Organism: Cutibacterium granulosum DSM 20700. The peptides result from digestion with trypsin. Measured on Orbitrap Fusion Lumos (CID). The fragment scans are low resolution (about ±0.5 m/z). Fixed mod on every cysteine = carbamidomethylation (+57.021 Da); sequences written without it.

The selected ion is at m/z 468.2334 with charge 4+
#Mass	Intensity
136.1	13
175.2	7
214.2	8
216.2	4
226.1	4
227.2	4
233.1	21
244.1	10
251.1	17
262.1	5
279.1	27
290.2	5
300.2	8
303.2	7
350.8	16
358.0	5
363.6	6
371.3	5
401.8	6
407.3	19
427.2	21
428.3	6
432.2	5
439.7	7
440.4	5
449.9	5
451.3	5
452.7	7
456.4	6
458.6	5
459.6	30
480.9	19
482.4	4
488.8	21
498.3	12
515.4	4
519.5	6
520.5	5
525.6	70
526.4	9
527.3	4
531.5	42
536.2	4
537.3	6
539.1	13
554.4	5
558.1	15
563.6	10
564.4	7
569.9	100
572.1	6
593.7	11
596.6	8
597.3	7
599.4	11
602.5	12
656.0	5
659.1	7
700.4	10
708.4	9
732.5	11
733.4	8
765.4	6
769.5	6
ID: YDQFIDKFLTTAHDR
Conf.: almost certain
Runners-up: none found
Modifications: none
Elemental formula: C85H124N22O26
Theoretical neutral mass: 1868.9057 Da
Explained intensity: 50%
Bond coverage: 12 of 14
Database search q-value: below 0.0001
Peak labels: y1 +R at 175.2, y2 +D at 290.2, y3 +H at 427.2, y4 +A at 498.3, y5 +T at 599.4, y6 +T at 700.4, y6(2+) at 350.8, y8(2+) +FL at 480.9, y10(2+) +DK at 602.5, y11(2+) +I at 659.1, y12(2+) +F at 732.5, y12(3+) at 488.8, y13(3+) +Q at 531.5, y14(3+) +D at 569.9, b2 +YD at 279.1, b4 +QF at 554.4, b6-NH3 at 765.4, a2 at 251.1, y7(2+) or b3 at 407.3, immonium Y at 136.1, y3 M+1 at 428.3